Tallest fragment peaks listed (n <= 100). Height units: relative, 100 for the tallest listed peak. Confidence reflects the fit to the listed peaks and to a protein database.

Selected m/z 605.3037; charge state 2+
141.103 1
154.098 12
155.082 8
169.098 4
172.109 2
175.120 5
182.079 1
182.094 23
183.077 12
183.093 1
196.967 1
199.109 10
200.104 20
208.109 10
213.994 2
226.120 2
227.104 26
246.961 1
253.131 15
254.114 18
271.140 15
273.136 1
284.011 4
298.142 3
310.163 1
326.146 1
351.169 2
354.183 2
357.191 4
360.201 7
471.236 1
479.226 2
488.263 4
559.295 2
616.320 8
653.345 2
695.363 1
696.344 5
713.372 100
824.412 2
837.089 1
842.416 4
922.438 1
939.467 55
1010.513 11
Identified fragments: 175.120 y1 +R, 360.201 y3 +GQ, 488.263 y4 +Q, 559.295 y5 +A, 616.320 y6 +G, 713.372 y7 +P, 357.191 y7++, 842.416 y8 +E, 939.467 y9 +P, 1010.513 y10 +A, 200.104 b2 +QA, 271.140 b3 +A, 471.236 y4-NH3, 696.344 y7-NH3, 824.412 y8-H2O, 922.438 y9-NH3, 182.094 b2-H2O, 183.077 b2-NH3, 253.131 b3-H2O, 254.114 b3-NH3, 351.169 b4-NH3, 479.226 b5-H2O, 172.109 a2, 141.103 internal AP-CO, 155.082 internal PG, 169.098 internal AP, 199.109 internal PE-CO, 226.120 internal PGA, 227.104 internal PE, 298.142 internal APE
Peptide matches:
1. QAAPEPGAQGQR (99%)
Mods: none; Chemical formula: C49H80N18O18; Precursor mass error: +2.5 ppm; Bonds covered: 9 of 11; Source protein: Zinc transporter ZIP5 (SLC39A5, Q6ZMH5); Protein's organism: Homo sapiens

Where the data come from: The biological material was derived from Homo sapiens. Fragmentation technique: HCD.